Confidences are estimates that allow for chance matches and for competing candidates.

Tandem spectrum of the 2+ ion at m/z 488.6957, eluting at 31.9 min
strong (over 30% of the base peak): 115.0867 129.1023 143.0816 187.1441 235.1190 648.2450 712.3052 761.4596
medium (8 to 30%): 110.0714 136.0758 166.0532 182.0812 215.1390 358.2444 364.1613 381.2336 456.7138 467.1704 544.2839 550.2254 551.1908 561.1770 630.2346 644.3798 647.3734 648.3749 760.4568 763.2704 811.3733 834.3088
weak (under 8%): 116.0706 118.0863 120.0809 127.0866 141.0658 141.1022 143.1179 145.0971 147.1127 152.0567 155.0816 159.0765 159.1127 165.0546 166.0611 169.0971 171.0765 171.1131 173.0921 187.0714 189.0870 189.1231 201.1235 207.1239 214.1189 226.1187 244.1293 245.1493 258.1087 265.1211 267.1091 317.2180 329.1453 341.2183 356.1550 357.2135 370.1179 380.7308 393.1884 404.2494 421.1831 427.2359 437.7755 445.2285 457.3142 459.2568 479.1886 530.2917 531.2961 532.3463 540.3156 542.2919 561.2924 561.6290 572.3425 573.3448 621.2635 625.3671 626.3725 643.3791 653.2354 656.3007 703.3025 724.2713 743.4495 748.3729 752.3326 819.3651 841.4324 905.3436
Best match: AAADPHECY
Confidence: very high, 99%
Modifications: none
Chemical formula: C41H57N11O15S
Cleavages seen: 6 of 8
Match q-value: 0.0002
Precursor neutral mass: 975.377 Da
Peak identities: {"648.2450": "y5", "115.0867": "a2", "143.0816": "b2", "551.1908": "y4", "834.3088": "y7", "364.1613": "internal PHE", "136.0758": "imm. Y", "467.1704": "internal PHEC", "630.2346": "y5-18", "110.0714": "imm. H", "763.2704": "y6", "182.0812": "y1", "905.3436": "y8", "421.1831": "internal ADPH", "214.1189": "b3", "329.1453": "b4", "258.1087": "internal AAD", "479.1886": "internal DPHE", "370.1179": "internal HEC"}
Probably co-isolated: TIIDKSKAV (2+), giving y1 118.0863, y2 189.1231, b2 215.1390, y3 317.2180, y4 404.2494, y5 532.3463, y6 647.3734, y7 760.4568

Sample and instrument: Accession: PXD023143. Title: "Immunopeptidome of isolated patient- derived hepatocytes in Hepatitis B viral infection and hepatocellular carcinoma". Biological source: Homo sapiens. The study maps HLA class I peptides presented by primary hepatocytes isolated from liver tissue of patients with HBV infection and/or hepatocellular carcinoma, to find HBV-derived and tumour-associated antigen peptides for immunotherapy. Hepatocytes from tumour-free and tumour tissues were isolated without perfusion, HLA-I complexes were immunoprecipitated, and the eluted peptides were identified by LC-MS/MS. The sample: extract: HLA-I bound peptides (immunoprecipitation). Digestion protocol: none (no protease). Instrument used: Orbitrap Fusion Lumos. Fragmentation used: HCD.